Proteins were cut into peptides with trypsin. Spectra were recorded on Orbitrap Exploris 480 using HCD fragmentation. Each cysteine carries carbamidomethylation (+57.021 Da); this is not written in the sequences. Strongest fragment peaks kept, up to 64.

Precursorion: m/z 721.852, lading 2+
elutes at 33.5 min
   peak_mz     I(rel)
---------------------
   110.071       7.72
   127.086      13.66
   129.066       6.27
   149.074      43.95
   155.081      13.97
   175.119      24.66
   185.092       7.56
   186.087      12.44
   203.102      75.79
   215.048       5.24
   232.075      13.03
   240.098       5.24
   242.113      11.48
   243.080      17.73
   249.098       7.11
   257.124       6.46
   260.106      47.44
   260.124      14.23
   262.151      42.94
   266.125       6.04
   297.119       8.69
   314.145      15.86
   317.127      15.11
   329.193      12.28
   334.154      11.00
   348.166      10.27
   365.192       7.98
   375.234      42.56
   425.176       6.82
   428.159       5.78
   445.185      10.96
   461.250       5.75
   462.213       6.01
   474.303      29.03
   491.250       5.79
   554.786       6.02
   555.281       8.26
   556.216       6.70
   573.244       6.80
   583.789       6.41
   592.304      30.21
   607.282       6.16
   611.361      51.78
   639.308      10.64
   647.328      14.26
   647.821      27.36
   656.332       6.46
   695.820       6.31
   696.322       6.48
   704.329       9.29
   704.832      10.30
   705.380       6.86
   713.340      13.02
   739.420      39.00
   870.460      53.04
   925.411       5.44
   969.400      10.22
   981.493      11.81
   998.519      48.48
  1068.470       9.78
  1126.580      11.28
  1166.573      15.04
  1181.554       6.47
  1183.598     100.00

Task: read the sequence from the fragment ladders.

Since the precursor at m/z 721.852 has charge 2+, its neutral mass is 1441.689 Da.

y-ion series, C-terminus onward, starting at 19.018 (water plus a proton):
y1 175.119: +156.101 = R
y2 262.151: +87.032 = S
y3 375.234: +113.083 = L/I
y4 474.303: +99.069 = V
y5 611.361: +137.058 = H
y6 739.420: +128.059 = Q
y7 870.460: +131.040 = M
y8 998.519: +128.059 = Q
y9 1126.580: +128.061 = Q
y10 1183.598: +57.018 = G
Subtract the last y ion from the whole peptide (MH+): 259.10 = maybe C(+57.02) + V, or M + Q; order not shown

For the b series, read from the N-terminus and start from a proton (1.007):
b2 260.106: +259.099 = maybe C(+57.02) + V, or M + Q; order not shown
b3 317.127: +57.021 = G
b4 445.185: +128.058 = Q
b5 573.244: +128.059 = Q
b? 969.400: +396.156 = a gap of unknown composition
b? 1068.470: +99.070 = V
b? 1181.554: +113.084 = L/I
From the end of the b ladder to the whole peptide (MH+, less water): 243.13 = maybe D + K, or R + S; order not shown

Partial sequence: [gap 259.099]GQQMQHVLSR. Each L may be isoleucine.

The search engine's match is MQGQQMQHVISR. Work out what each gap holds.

MQ weighs 259.099, for the gap of 259.099.
Total: 1441.692 Da calculated, 1441.689 Da from the precursor.

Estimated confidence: 99%
Ions assigned:
* 110.07 = immonium H
* 175.12 = y1
* 186.09 = internal QG
* 243.08 = b2-NH3
* 257.12 = internal QQ
* 260.11 = b2
* 262.15 = y2
* 266.13 = internal QH
* 314.15 = internal QGQ
* 317.13 = b3
* 365.19 = internal QHV
* 375.23 = y3
* 428.16 = b4-NH3
* 445.19 = b4
* 474.30 = y4
* 491.25 = y8-NH3++
* 554.79 = y9-H2O++
* 555.28 = y9-NH3++
* 556.22 = b5-NH3
* 573.24 = b5
* 583.79 = y10-NH3++
* 592.30 = y10++
* 611.36 = y5
* 647.33 = y11-H2O++
* 647.82 = y11-NH3++
* 656.33 = y11++
* 713.34 = prec-NH3++
* 739.42 = y6
* 870.46 = y7
* 969.40 = b8
* 981.49 = y8-NH3
* 998.52 = y8
* 1068.47 = b9
* 1126.58 = y9
* 1166.57 = y10-NH3
* 1181.55 = b10
* 1183.60 = y10